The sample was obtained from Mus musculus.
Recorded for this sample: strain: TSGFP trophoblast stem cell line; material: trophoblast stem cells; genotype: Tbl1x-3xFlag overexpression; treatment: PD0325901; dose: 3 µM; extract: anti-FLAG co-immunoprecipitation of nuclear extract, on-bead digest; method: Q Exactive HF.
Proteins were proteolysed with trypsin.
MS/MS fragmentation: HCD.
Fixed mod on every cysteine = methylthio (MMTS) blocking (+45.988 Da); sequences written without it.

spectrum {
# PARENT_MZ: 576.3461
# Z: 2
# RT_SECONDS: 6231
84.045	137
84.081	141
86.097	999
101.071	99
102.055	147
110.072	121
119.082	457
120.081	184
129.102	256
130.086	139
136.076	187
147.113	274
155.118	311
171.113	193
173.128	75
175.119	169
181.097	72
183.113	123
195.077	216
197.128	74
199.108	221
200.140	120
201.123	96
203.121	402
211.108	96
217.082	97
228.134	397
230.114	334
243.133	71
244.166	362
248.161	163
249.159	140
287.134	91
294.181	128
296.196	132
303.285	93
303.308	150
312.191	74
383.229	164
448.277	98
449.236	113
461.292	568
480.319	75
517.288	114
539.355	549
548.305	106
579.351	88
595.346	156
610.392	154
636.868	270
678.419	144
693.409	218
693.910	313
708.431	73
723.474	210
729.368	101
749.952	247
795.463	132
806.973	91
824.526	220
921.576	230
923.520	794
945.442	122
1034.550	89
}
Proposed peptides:
1) VMPTLAPVVPK, almost certain, 99%
Precursor mass error: -0.7 ppm; Bond coverage: 7 of 10; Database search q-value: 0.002; Protein: MAX gene-associated protein (Mga, A2AWL7); Location: 2980-2990; Neutral mass: 1150.678 Da; Order not fixed by the main ion series: V1-M2, P7-V9
Fragment ions: imm. K-NH3 = 84.08, imm. L/I = 86.10, y1-H2O = 129.10, y1-NH3 = 130.09, y1 = 147.11, a2 = 203.12, y2 = 244.17, internal PTL-H2O = 294.18, internal PVV = 296.20, internal PTL = 312.19, internal PTLA = 383.23, y9^2 = 461.29, y5 = 539.36, internal PTLAPV = 579.35, y6 = 610.39, y7 = 723.47, y8 = 824.53, y9 = 921.58